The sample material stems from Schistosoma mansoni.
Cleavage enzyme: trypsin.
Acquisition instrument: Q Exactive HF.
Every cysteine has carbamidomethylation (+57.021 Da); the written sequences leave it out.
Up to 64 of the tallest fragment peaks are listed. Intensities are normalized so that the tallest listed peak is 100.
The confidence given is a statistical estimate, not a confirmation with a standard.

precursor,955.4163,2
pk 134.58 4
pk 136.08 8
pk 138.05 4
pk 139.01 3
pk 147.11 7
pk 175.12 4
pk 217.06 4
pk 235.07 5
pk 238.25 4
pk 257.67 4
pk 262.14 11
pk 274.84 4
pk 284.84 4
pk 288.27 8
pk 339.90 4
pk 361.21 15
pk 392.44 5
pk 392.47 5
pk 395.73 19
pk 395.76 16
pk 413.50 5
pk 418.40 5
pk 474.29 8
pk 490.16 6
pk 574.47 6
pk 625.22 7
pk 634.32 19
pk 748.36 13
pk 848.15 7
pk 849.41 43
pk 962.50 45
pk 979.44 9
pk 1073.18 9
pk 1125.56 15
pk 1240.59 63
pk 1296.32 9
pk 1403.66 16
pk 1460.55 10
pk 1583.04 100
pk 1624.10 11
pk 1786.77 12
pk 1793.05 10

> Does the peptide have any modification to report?
Yes. On the peptide: oxidation on M4.

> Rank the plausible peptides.
ASSM(ox)NYDYLTNCLVDK (99%)

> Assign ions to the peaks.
[(136.08, "Y immonium"), (147.11, "y1"), (217.06, "int. SM(ox)-H2O"), (235.07, "int. SM(ox)"), (262.14, "y2"), (361.21, "y3"), (474.29, "y4"), (490.16, "b5-NH3"), (634.32, "y5"), (748.36, "y6"), (849.41, "y7"), (962.50, "y8"), (1125.56, "y9"), (1240.59, "y10"), (1403.66, "y11")]

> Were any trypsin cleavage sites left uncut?
No missed sites.